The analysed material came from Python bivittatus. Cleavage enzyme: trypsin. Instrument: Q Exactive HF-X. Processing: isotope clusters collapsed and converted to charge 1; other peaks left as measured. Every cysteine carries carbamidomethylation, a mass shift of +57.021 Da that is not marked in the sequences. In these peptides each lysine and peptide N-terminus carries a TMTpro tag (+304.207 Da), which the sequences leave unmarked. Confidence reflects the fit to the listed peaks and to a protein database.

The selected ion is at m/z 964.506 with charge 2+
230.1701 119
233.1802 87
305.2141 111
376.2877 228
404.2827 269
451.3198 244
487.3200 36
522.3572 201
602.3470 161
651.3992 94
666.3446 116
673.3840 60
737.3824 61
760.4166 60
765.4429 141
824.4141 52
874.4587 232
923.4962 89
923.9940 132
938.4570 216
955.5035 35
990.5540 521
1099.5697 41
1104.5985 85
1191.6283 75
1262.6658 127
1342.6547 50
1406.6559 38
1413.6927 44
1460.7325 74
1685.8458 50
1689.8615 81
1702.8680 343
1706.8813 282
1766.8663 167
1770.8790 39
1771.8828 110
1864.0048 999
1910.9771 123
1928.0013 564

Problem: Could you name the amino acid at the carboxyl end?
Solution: K, lysine.

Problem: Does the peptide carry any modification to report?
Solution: Yes. To report: oxidation on M2.

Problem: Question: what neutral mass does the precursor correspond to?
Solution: Computed: 1926.997 Da. Method: (m/z − 1.00728) × 2.

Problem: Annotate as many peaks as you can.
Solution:
305.2141 → whole tag
376.2877 → a1
404.2827 → b1
451.3198 → y1
487.3200 → b2-64
522.3572 → y2
602.3470 → b3-64
651.3992 → y3
666.3446 → b3
673.3840 → b4-64
737.3824 → b4
760.4166 → b5-64
765.4429 → y4
824.4141 → b5
874.4587 → b6-64
938.4570 → b6
955.5035 → prec-18(2+)
990.5540 → y6
1099.5697 → b8-64
1104.5985 → y7
1191.6283 → y8
1262.6658 → y9
1342.6547 → b10-64
1406.6559 → b10
1413.6927 → b11-64
1460.7325 → y11-64
1928.0013 → prec

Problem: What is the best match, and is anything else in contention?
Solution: VM(+15.99)DASNPQNEAK
Match confidence: very strong

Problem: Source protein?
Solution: Coronin (CORO1C, A0A9F2WEE3), residues 870 to 881.

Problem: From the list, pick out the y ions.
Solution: y1, y2, y3, y4, y6, y7, y8 and y9.

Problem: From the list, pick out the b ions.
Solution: b1, b3, b4, b5, b6 and b10.

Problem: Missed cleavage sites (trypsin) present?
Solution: No.